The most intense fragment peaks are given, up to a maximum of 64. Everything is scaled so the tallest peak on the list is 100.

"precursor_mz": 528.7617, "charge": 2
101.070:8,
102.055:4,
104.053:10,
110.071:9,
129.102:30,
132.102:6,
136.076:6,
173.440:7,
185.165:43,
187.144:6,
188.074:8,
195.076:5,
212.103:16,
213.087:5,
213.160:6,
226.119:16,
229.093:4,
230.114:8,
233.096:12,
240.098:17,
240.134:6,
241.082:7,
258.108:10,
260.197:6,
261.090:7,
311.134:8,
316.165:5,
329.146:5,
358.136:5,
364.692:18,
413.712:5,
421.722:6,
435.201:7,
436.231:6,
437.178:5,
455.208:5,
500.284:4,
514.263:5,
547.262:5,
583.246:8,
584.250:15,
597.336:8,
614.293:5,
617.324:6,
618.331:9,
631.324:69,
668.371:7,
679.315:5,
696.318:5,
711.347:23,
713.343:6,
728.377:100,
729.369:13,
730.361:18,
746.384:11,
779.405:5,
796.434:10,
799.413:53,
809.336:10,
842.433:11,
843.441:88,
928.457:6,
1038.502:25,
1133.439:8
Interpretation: QEAPPVREM
Conf.: confident, 99%
PTMs: none
Elemental formula: C44H73N13O15S
Calculated monoisotopic mass: 1055.5070 Da
Mass error: +1.8 ppm
Cleavages seen: 5 of 8
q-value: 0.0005
Protein: Leucine-rich repeat-containing protein 27 (LRRC27, Q9C0I9)
Observed mass: 1055.509 Da
Order taken from the database: P5-V6, R7-M9
Interpreted peaks: a1 (101.070), immonium E (102.055), immonium M (104.053), a2 (230.114), b2-H2O (240.098), b2-NH3 (241.082), b2 (258.108), y2-H2O (261.090), b3-H2O (311.134), y5++ (316.165), b3 (329.146), y6++ (364.692), y3 (435.201), y5-NH3 (614.293), y5 (631.324), y6-NH3 (711.347), y6 (728.377), y7 (799.413), y8 (928.457)

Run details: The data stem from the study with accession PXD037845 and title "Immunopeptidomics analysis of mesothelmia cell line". Species sampled: Homo sapiens. Cryomilled cells lysed in IGEPAL buffer; HLA-I complexes captured with W6/32 antibody, eluted with 10% acetic acid, RP-HPLC fractionated into 48 fractions concatenated to 10; nanoLC C18 Orbitrap Fusion DDA, HCD, no enzyme. These are peptides measured without any protease digest. Source instrument: Orbitrap Fusion.